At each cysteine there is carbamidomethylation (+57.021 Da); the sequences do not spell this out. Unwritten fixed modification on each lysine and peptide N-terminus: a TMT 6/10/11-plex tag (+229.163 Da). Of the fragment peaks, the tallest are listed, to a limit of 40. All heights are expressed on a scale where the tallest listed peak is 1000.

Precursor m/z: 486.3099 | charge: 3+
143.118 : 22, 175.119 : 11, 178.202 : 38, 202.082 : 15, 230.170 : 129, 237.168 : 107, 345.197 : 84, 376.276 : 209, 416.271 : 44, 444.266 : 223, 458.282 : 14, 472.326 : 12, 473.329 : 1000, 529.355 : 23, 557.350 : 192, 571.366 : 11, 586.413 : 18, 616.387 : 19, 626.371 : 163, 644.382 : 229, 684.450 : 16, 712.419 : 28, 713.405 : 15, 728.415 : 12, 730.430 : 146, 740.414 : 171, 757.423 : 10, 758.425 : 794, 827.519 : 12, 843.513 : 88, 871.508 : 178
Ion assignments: {"int. SN": 202.082, "whole tag": 230.170, "y2(2+)": 237.168, "b1": 345.197, "y1": 376.276, "a2": 416.271, "b2": 444.266, "y2": 473.329, "a3": 529.355, "b3": 557.350, "y3": 586.413, "a4": 616.387, "b4-H2O": 626.371, "b4": 644.382, "a5": 730.430, "b5-H2O": 740.414, "b5": 758.425, "a6": 843.513, "b6": 871.508}
Candidate: DVLSNLIPK
Reliability: 99%
Modified residues: only the fixed ones | Theoretical neutral mass: 1455.9067 Da | Cleavages seen: 8 of 8 | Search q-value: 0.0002 | Taxon: Mus musculus | Order not shown by the fragments: none

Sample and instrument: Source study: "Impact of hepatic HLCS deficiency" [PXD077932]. The material is from Mus musculus. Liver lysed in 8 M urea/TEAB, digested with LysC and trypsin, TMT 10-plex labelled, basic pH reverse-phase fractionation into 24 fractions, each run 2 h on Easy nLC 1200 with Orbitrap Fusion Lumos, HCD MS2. Sample conditions: run type: fraction series; material: liver; genotype: Hlcs floxed; time: 24 h fasted; tmt mix: eGFP-injected control and iCre-injected Hlcs liver knockout; fraction: 12. Enzymatic digestion was performed using trypsin. For these measurements the instrument was Orbitrap Fusion Lumos and fragmentation was done by HCD.